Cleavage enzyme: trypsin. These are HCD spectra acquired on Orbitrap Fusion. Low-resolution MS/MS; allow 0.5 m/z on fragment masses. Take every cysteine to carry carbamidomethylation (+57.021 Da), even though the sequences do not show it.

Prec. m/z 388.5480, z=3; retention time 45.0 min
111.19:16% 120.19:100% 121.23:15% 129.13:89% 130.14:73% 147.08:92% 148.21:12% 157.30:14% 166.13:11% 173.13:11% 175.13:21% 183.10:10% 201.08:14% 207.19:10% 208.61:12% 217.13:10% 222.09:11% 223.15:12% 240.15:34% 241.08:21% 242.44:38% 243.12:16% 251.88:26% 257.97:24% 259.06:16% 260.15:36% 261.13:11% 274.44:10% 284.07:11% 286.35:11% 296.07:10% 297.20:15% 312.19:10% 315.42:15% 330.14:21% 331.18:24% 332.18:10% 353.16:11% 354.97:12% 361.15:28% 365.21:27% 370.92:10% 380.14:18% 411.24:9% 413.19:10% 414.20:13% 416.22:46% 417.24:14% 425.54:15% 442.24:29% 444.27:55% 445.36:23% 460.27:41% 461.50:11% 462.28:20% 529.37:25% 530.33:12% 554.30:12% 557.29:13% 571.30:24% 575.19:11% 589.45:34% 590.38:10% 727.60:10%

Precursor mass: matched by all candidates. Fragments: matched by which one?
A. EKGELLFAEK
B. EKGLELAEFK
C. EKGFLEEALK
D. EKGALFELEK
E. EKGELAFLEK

Option: C; peptide: EKGFLEEALK. Matched b and y ions by option: 8 for A, 7 for B, 15 for C, 6 for D and 8 for E.

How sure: very high
Peak annotations: imm(F) (120.19); y1 (147.08); y1-H2O (129.13); y4 (460.27); y2 (260.15); b2-H2O (240.15); y4-H2O (442.24); y3 (331.18); b4 (462.28); y2-NH3 (243.12); b5-H2O (557.29)